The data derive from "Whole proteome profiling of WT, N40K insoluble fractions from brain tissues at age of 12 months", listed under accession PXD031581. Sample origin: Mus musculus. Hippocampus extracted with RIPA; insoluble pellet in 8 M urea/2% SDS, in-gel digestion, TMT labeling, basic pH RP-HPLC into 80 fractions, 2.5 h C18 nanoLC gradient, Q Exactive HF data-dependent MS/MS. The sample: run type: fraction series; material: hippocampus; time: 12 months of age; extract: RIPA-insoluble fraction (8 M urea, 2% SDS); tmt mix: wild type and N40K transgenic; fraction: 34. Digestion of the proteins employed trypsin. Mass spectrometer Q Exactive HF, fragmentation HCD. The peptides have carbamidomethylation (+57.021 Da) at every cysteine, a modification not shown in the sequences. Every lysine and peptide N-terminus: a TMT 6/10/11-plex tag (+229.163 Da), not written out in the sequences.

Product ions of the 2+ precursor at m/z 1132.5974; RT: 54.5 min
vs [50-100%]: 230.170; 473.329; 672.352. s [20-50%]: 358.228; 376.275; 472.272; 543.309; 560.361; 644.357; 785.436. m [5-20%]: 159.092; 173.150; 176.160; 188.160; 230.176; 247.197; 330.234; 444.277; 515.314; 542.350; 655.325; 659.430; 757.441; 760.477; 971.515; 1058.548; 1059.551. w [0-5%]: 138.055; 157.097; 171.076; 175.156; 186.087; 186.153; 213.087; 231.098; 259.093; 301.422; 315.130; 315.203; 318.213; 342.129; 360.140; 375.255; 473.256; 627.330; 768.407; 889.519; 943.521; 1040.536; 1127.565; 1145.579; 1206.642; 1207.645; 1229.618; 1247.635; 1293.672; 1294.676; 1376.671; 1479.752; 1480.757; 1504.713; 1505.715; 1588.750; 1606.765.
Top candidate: QNAEIWSSTEETVSPK
Match confidence: 0.99
Other contenders: nothing close
Calculated mass: 2263.1738 Da
Precursor error: +2.9 ppm
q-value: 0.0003
From protein: Sorbin and SH3 domain-containing protein 2 (Sorbs2, Q3UTJ2)
Labelled peaks:
159.092 imm W
186.087 internal-NA
213.087 internal-TE-H2O
230.170 intact tag
231.098 internal-TE
259.093 internal-EE
315.130 internal-NAE
330.234 a1
342.129 internal-TEE-H2O
358.228 b1
360.140 internal-TEE
376.275 y1
444.277 a2
472.272 b2
473.329 y2
515.314 a3
542.350 y3-H2O
543.309 b3
560.361 y3
644.357 a4
655.325 b4-NH3
659.430 y4
672.352 b4
757.441 a5
760.477 y5
768.407 b5-NH3
785.436 b5
889.519 y6
943.521 a6
971.515 b6
1040.536 b7-H2O
1058.548 b7
1059.551 b7 13C
1127.565 b8-H2O
1145.579 b8
1206.642 y9
1207.645 y9 13C
1293.672 y10
1294.676 y10 13C
1479.752 y11
1480.757 y11 13C
1504.713 b11
1505.715 b11 13C